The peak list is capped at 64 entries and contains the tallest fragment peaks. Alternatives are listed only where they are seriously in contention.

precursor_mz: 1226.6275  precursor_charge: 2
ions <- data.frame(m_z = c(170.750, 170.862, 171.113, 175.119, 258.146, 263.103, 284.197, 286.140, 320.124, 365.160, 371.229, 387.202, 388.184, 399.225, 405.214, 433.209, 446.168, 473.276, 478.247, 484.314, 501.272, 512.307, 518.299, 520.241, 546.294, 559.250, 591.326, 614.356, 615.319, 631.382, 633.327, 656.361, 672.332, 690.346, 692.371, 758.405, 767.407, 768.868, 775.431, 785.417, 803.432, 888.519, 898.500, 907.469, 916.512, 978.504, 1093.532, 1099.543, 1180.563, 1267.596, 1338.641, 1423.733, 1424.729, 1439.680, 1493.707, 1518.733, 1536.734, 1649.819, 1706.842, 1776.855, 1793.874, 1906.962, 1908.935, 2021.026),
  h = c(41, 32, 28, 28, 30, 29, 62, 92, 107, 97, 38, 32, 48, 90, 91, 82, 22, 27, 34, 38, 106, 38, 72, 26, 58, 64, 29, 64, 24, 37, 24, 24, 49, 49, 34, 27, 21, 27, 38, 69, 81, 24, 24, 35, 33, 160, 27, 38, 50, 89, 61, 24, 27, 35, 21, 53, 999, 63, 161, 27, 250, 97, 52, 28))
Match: FDGLLLSGLPTASSDASQTLISCR (very high)
Modified residues: none | Theoretical neutral mass: 2451.2315 Da | Error: +3.6 ppm | Matched intensity: 79% | Bond coverage: 20 of 23 | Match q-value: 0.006 | Order not fixed by the main ion series: F1-D2, S17-Q18, S22-C23
Peak assignments: internal GL 171.113 | y1 175.119 | internal LSG 258.146 | b2 263.103 | internal GLL 284.197 | internal DGL 286.140 | b3 320.124 | y3 365.160 | internal LLSG 371.229 | internal ASQT 388.184 | internal DGLL 399.225 | a4 405.214 | b4 433.209 | y4 478.247 | a5 518.299 | b5 546.294 | y5 591.326 | y6 692.371 | y15++ 768.868 | a8 775.431 | b8-H2O 785.417 | b8 803.432 | a9 888.519 | b9-H2O 898.500 | y8 907.469 | b9 916.512 | y9 978.504 | y10 1093.532 | y11 1180.563 | y12 1267.596 | y13 1338.641 | y14 1439.680 | y15-H2O 1518.733 | y15 1536.734 | y16 1649.819 | y17 1706.842 | y18-NH3 1776.855 | y18 1793.874 | y19 1906.962

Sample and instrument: Enzyme used for proteolysis: trypsin. Fragmentation method: HCD.